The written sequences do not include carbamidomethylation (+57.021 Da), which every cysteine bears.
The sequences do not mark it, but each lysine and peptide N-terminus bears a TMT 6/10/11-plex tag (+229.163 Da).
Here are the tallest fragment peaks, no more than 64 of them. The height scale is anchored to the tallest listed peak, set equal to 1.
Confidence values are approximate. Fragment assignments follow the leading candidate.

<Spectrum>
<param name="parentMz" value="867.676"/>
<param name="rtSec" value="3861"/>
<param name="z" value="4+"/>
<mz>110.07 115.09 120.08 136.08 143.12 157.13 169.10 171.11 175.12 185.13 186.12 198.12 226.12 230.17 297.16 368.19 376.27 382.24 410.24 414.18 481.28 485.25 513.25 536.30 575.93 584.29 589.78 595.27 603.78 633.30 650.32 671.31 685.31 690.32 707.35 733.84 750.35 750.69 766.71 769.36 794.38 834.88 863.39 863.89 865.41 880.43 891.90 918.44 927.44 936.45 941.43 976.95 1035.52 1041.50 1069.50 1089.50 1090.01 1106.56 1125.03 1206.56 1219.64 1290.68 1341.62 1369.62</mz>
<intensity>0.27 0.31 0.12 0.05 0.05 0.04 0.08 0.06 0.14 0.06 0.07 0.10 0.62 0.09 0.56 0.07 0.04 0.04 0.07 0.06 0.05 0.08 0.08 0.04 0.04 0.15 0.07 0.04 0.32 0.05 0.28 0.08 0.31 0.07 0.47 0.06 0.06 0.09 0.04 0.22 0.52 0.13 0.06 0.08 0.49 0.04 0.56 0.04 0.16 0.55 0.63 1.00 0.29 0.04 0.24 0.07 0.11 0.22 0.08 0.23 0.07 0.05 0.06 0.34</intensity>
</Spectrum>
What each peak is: 110.07 is imm(H), 120.08 is imm(F), 136.08 is imm(Y), 143.12 is int VA-CO, 157.13 is int AL-CO, 169.10 is int PA, 171.11 is int VA, 175.12 is y(1), 185.13 is int AL, 198.12 is int PQ-CO, 226.12 is int PQ, 230.17 is whole tag, 297.16 is int APQ, 368.19 is int APQA, 410.24 is int PQAL, 414.18 is int PAMGG, 481.28 is int PQALA, 513.25 is int PAMGGV, 595.27 is b(7)-NH3 2+, 603.78 is b(7) 2+, 633.30 is y(6)-NH3, 650.32 is y(6), 685.31 is b(8) 2+, 690.32 is y(7)-NH3, 707.35 is y(7), 733.84 is b(9) 2+, 769.36 is b(10) 2+, 794.38 is b(4), 834.88 is b(11) 2+, 863.39 is b(12) 2+, 863.89 is b(12) 2+ isotope, 865.41 is y(9), 891.90 is b(13) 2+, 918.44 is y(10)-H2O, 936.45 is y(10), 941.43 is b(5), 976.95 is b(15) 2+, 1035.52 is y(11), 1041.50 is a(6), 1069.50 is b(6), 1089.50 is b(17) 2+, 1090.01 is b(17) 2+ isotope, 1106.56 is y(12), 1125.03 is b(18) 2+, 1206.56 is b(7), 1219.64 is y(13), 1290.68 is y(14), 1341.62 is a(8), 1369.62 is b(8)
Candidate: FCQEFQHYPAMGGVAPQALAVAASGPGSSFR, very strong
Mods: only the fixed ones
Chemical formula: C152[13C]4H232N41[15N]O44S2
Backbone bonds with an ion: 20 of 30
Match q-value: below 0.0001
Protein: Pregnancy zone protein (Pzp, Q61838)
Location: 688-718
Taxon: Mus musculus
Observed mass: 3466.675 Da

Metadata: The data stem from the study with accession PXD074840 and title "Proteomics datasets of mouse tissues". organism=Mus musculus. Experimental condition: strain: C57BL/6N; sex: male and female mixed in TMT set. Enzymatic digestion was performed using trypsin. Acquisition details: instrument Orbitrap Exploris 240, fragmentation HCD.